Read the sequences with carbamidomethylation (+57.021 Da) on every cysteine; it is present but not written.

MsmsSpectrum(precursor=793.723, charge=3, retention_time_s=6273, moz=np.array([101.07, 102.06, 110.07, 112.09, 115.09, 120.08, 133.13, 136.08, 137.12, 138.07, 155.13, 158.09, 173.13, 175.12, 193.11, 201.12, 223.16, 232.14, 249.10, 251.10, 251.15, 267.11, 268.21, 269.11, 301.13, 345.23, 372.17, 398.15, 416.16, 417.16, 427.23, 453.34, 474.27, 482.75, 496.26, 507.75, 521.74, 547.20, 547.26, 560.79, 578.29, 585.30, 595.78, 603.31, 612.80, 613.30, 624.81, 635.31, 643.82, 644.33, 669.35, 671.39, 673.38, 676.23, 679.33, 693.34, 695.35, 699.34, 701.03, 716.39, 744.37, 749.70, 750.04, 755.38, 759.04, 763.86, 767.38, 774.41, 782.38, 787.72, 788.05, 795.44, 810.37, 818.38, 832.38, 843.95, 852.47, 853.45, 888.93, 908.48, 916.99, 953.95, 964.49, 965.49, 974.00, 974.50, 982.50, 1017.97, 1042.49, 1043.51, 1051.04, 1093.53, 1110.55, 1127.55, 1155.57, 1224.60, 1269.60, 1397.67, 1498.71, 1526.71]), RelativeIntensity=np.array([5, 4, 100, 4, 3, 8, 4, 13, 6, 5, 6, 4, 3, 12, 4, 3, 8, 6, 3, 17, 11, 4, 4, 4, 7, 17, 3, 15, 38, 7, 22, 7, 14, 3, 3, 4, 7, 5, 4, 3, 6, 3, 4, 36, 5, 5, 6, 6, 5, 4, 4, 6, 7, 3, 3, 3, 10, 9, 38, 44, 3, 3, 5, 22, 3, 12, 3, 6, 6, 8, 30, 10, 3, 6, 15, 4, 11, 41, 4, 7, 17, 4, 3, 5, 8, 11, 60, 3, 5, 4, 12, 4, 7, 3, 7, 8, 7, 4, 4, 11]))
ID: DYHMERPLLNQEHLEELGR
Match probability: 0.99
Other possibilities: none
Intensity explained: 81%
Protein match: Solute carrier family 26 member 6 (SLC26A6, Q9BXS9)
Location: 28-46
Species: Homo sapiens
Neutral mass: 2378.147 Da
Stretches of unproven order: P7-L8
Marked peaks: 110.07: imm. H | 982.50: y8 | 716.39: y6 | 853.45: y7 | 416.16: b3 | 701.03: y17(3+) | 603.31: y5 | 788.05: prec-17(3+) | 755.38: y18(3+) | 427.23: y7(2+) | 251.10: a2 | 345.23: y3 | 916.99: y15(2+) | 398.15: b3-18 | 474.27: y4 | 136.08: imm. Y | 1051.04: y17(2+) | 763.86: b12(2+) | 175.12: y1 | 251.15: int HL | 1526.71: b12 | 974.50: y16-17(2+)+i | 852.47: y14(2+) | 699.34: b11(2+) | 223.16: int HL-28 | 974.00: y16-17(2+) | 787.72: prec-18(3+) | 1224.60: y10 | 1110.55: y9 | 521.74: b8(2+) | 1155.57: b9 | 301.13: int YH | 908.48: y15-17(2+) | 1269.60: b10 | 578.29: b9(2+) | 774.41: y13(2+) | 635.31: b10(2+) | 232.14: y2 | 1042.49: b8 | 101.07: imm. Q | 547.20: b4 | 613.30: y10(2+)+i | 612.80: y10(2+) | 888.93: b14(2+) | 269.11: int HM | 843.95: y14-17(2+) | 158.09: y1-17 | 102.06: imm. E | 1093.53: y9-17 | 1498.71: a12 | 267.11: int EH | 1397.67: b11 | 669.35: y11(2+) | 547.26: y9-17(2+) | 112.09: imm. R-17 | 676.23: b5 | 964.49: y8-18 | 482.75: y8-18(2+) | 249.10: int EH-18 | 372.17: int LEE | 585.30: y5-18 | 1017.97: b16(2+)

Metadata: Organism of origin: Homo sapiens. The sample: material: cultured cells; method: SILAC triplex (light, medium, heavy), Q Exactive HCD DDA; mixed cell types: embryonic stem cells, embryonic stem cell-derived MSC, bone marrow-derived MSC; extract: nuclear protein fraction; fraction: 3. Digestion protease: trypsin. The spectra were recorded with HCD fragmentation.